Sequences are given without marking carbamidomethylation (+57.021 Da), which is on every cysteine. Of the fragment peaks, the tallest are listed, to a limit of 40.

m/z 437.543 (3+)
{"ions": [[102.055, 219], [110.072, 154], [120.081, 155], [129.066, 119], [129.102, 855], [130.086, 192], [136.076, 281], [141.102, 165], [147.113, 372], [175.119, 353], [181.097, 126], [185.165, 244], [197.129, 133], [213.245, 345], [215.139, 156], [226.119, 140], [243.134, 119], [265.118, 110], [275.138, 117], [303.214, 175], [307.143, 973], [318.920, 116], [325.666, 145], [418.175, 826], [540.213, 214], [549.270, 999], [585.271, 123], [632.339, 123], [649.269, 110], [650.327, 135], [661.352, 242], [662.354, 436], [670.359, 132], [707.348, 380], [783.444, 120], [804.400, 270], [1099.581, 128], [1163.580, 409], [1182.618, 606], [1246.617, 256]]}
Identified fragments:
147.113 y1 +K
307.143 y2 +C
549.270 y4 +LE
275.138 y4^2
662.354 y5 +L
1163.580 y9
649.269 b5
129.102 y1-H2O
130.086 y1-NH3
418.175 y3-H2O
1099.581 y9-CH4SO
181.097 b2-CH4SO
585.271 b5-CH4SO
102.055 immonium E
Proposed peptide: M(ox)PM(ox)KELLECK - 99%
Modifications: oxidation on M1 and oxidation on M3
Molecular formula: C54H95N13O18S3
Monoisotopic mass: 1309.6080 Da
Intensity explained: 52%
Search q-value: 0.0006
Measured neutral mass: 1309.607 Da
Residues whose order the peaks leave open: P2-E5, L7-E8

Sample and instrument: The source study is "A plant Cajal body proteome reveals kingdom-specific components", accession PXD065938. The specimen is from Nicotiana benthamiana. The sample: material: leaf; extract: streptavidin-enriched biotinylated proteins; treatment: biotin labelling; method: Q Exactive HF, top7; pooled peak list. The proteins had been digested by trypsin. Note that fragments of known charge are reported as if singly charged.